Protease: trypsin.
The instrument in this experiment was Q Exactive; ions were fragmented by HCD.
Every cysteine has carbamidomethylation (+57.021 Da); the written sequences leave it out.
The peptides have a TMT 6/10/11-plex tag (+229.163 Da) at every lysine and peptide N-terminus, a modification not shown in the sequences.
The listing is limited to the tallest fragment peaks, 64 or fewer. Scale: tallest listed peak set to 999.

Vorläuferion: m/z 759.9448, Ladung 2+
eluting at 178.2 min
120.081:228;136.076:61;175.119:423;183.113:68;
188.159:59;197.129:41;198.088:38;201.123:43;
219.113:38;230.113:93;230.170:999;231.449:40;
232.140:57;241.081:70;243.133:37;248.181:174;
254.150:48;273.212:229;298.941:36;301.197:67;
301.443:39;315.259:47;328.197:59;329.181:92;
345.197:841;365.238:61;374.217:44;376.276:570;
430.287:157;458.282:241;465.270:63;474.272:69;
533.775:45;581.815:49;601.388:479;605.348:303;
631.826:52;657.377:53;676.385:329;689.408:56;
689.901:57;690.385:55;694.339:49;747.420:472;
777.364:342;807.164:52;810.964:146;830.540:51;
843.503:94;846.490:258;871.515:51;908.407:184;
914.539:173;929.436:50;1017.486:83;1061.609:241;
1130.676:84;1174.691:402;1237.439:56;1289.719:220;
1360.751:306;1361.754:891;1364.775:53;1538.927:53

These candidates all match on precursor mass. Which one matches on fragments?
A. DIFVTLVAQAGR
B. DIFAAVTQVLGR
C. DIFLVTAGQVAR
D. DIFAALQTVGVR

DIFAAVTQVLGR, candidate B. Matches (b and y ions) = 8 for A, 12 for B, 7 for C and 10 for D.

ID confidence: 99%
Peak annotations:
120.081,immonium F
175.119,y1
230.170,cleaved tag
232.140,y2
328.197,y3-NH3
329.181,internal VTQ
345.197,b1
430.287,a2
458.282,b2
605.348,b3
676.385,b4
747.420,b5
843.503,y8
846.490,b6
914.539,y9
1061.609,y10
1174.691,y11